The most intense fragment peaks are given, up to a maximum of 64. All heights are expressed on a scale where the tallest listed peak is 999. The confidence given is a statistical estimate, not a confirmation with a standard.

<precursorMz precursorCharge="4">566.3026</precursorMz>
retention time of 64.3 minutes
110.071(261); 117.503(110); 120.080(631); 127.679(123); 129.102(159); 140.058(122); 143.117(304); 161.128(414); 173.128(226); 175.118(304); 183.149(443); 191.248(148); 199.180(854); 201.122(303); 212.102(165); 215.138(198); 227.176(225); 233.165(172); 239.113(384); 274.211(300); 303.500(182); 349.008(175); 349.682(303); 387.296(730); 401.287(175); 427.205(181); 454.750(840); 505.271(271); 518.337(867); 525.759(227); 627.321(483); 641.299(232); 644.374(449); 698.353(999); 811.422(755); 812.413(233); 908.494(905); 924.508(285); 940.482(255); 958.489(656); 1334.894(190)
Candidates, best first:
  LFDHQLGLESLTPIASIHDR - 0.90
PTMs: none
Mass error: +0.4 ppm
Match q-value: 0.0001
Stretches of unproven order: L1-Q5, L6-G7, E9-L11, P13-I14, S16-I17, H18-D19
Fragment matches: immonium H 110.07 | immonium F 120.08 | int SL-CO 173.13 | y1 175.12 | int SL 201.12 | int LT 215.14 | a2 233.17 | y8+++ 303.50 | y6++ 349.68 | y3 427.21 | y8++ 454.75 | y9++ 505.27 | y5 627.32 | b5 641.30 | y6 698.35 | b7 811.42 | y8 908.49 | b8 924.51

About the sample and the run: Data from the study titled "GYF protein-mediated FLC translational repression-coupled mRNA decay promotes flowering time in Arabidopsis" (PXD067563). Taxon: Arabidopsis thaliana. Proteins were subjected to digestion with trypsin. Fragmentation: HCD; instrument: Orbitrap Eclipse.